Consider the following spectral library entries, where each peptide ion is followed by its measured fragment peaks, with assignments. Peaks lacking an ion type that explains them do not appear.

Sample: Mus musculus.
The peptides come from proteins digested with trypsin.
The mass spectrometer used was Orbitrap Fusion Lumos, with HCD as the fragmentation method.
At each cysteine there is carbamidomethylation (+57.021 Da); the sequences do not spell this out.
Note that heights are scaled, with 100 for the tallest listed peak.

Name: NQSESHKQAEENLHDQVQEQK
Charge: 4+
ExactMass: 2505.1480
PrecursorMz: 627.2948
peaks:
  - [129.102, 32, "y1-H2O"]
  - [147.112, 18, "y1"]
  - [226.081, 28, "b2-NH3"]
  - [243.108, 28, "b2"]
  - [258.144, 18, "y2-NH3"]
  - [275.171, 15, "y2"]
  - [506.245, 16, "y8^2+"]
  - [611.299, 15, "y10-NH3^2+"]
  - [654.322, 12, "y16^3+"]
  - [683.330, 16, "y17^3+"]
  - [726.349, 13, "y18^3+"]
  - [755.358, 100, "y19^3+"]
  - [784.372, 26, "y13^2+"]
  - [839.896, 18, "y14-NH3^2+"]
  - [848.396, 16, "y14^2+"]
  - [874.426, 30, "y7"]
  - [912.448, 15, "y15^2+"]
  - [1011.491, 17, "y8"]
Confidence in the match: firm, 99%

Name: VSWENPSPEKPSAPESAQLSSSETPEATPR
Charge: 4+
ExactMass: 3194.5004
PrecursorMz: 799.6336
peaks:
  - [159.090, 15, "imm. W"]
  - [227.101, 12, "internal PE"]
  - [272.170, 13, "y2"]
  - [316.129, 7, "internal WE"]
  - [335.678, 28, "y6^2+"]
  - [373.218, 7, "y3"]
  - [386.203, 7, "y7^2+"]
  - [430.173, 9, "internal WEN"]
  - [444.256, 18, "y4"]
  - [502.228, 9, "b4"]
  - [513.229, 11, "internal PESAQ"]
  - [573.297, 9, "y5"]
  - [610.317, 8, "internal PEKPSA"]
  - [616.272, 17, "b5"]
  - [626.316, 6, "internal PESAQL"]
  - [670.352, 100, "y6"]
  - [771.400, 38, "y7"]
  - [818.393, 5, "b15^2+"]
  - [853.397, 6, "b16-NH3^2+"]
  - [900.444, 19, "y8"]
  - [952.943, 7, "b18-NH3^2+"]
  - [961.451, 13, "b18^2+"]
  - [969.466, 8, "y9-H2O"]
  - [987.474, 21, "y9"]
  - [1056.497, 6, "y10-H2O"]
  - [1074.508, 18, "y10"]
  - [1143.533, 10, "y11-H2O"]
  - [1161.542, 23, "y11"]
Confidence in the match: firm, 99%